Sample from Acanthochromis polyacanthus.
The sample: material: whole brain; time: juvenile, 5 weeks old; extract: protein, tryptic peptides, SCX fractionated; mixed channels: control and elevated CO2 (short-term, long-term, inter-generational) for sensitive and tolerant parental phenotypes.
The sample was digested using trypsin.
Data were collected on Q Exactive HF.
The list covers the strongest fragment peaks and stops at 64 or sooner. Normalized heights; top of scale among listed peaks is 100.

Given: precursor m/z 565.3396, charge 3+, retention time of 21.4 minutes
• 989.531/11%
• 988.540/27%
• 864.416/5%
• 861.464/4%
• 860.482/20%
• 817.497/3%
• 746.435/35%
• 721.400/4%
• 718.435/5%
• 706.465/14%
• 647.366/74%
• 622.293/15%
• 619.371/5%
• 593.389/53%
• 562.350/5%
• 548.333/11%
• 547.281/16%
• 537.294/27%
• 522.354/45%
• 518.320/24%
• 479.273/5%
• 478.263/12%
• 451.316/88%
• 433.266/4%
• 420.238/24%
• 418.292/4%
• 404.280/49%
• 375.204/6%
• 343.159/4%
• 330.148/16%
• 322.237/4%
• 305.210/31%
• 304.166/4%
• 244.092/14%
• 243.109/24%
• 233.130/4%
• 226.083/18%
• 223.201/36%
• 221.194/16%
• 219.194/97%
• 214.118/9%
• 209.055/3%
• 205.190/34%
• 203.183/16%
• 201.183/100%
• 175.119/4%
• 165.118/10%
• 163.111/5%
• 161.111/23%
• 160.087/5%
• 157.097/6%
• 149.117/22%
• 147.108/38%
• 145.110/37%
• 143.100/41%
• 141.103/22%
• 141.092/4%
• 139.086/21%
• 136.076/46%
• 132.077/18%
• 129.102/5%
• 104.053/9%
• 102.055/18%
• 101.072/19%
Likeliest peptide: (+304.21)-VNEVNQLAAK(+304.21)
Certainty: 99%
Alternatives: -
Formula: C60[13C]14H128N20[15N]2O22
Precursor error: -0.8 ppm
Intensity explained: 38%
Cleavages seen: 9 of 9
Neutral mass: 1692.997 Da
Stretches of unproven order: none
Peaks accounted for: 101.072 -> immonium Q; 102.055 -> immonium E; 305.210 -> intact tag; 343.159 -> internal NEV; 404.280 -> b_1; 451.316 -> y_1; 518.320 -> b_2; 522.354 -> y_2; 593.389 -> y_3; 619.371 -> a_3; 647.366 -> b_3; 706.465 -> y_4; 718.435 -> a_4; 746.435 -> b_4; 817.497 -> y_5-NH3; 860.482 -> b_5; 988.540 -> b_6